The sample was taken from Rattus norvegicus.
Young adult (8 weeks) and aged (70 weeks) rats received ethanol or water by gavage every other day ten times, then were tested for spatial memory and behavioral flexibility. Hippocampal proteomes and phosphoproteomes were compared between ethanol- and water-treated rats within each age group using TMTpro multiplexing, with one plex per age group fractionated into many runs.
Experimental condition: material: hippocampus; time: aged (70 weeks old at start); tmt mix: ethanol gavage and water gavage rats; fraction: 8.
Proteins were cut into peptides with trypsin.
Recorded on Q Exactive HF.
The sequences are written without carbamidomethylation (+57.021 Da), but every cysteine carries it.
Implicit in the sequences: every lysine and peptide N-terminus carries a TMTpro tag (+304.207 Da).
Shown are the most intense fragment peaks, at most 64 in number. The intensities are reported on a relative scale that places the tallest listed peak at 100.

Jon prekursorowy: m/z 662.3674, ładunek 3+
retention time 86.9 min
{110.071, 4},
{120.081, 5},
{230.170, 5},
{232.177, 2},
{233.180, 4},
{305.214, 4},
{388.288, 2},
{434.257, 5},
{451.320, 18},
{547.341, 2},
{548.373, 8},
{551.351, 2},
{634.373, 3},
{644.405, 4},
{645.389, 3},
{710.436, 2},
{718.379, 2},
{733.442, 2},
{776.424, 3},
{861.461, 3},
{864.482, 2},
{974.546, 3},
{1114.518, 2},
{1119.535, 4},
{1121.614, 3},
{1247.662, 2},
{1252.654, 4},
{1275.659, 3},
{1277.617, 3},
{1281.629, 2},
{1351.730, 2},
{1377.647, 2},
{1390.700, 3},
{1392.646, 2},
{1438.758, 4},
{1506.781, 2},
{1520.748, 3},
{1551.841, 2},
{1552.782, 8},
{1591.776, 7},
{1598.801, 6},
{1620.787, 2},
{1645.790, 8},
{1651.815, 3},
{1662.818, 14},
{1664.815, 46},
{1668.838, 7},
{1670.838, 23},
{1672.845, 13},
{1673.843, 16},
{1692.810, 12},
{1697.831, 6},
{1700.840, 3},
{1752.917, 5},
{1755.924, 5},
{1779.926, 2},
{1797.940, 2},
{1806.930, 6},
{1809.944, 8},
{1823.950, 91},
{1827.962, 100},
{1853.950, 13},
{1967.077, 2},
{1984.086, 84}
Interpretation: ELSVMFIETSAK and a sodium ion in place of a proton (+21.982 Da), position not fixed by the fragments
Chance of being right: 40%
Peak assignments:
mz,ion
451.32,y1
710.44,y4
861.46,y5
974.55,y6
1121.61,y7
1252.65,y8
1351.73,y9
1438.76,y10
1551.84,y11
776.42,y11^2
434.26,b1
547.34,b2
634.37,b3
733.44,b4
864.48,b5
1275.66,b8
1247.66,a8
120.08,F immonium
305.21,cleaved tag